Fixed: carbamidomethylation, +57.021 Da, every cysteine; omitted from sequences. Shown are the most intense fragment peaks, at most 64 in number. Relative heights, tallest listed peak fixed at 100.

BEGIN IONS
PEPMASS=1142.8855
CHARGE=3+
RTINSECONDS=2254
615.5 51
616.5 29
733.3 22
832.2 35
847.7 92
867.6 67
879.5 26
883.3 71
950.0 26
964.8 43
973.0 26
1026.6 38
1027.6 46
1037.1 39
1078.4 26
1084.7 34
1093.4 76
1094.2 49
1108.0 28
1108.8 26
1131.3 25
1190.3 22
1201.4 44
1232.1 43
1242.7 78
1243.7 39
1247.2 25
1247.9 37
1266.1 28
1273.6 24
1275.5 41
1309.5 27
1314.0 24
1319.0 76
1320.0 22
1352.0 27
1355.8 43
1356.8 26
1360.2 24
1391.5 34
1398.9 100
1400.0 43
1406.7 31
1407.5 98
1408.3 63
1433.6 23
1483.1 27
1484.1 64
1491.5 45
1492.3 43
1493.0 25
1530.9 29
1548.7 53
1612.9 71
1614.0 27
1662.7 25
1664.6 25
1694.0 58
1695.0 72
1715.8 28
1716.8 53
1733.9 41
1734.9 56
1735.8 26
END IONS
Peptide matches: {"EYGDDELISHNPEYAPIQISEFSTFVIQGK": "90%"}
PTMs: none
Monoisotopic mass: 3425.6303 Da
Precursor error: +1.3 ppm
Bonds covered: 11 of 29
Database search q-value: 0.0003
Species: Eubacterium limosum
Stretches of unproven order: E1-D5, E6-N11, P12-E13, P16-I17, S20-E21, S23-I27, Q28-K30
Fragment ions: 847.7 y15²⁺; 1242.7 y11; 1093.4 b19²⁺; 1695.0 y15 13C; 883.3 y16²⁺; 867.6 b15²⁺; 1484.1 y13; 1694.0 y15; 1548.7 b27²⁺; 1201.4 b21²⁺; 1355.8 y12; 964.8 y17²⁺; 1733.9 b15; 1243.7 y11 13C; 1026.6 y9; 1715.8 b15-H2O; 879.5 y8; 950.0 y25³⁺; 1356.8 y12 13C; 1662.7 b14; 1273.6 b11

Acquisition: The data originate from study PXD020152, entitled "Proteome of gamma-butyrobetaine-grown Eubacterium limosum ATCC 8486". organism=Eubacterium limosum. Sample details: strain: ATCC 8486; genome: CP019962.1; material: cells; treatment: gamma-butyrobetaine as growth substrate; dose: 50 mM; medium: defined anaerobic low salt medium. Digestion enzyme: trypsin. Note that the instrument was Orbitrap Fusion. MS2 resolution: low (0.5 m/z tolerance).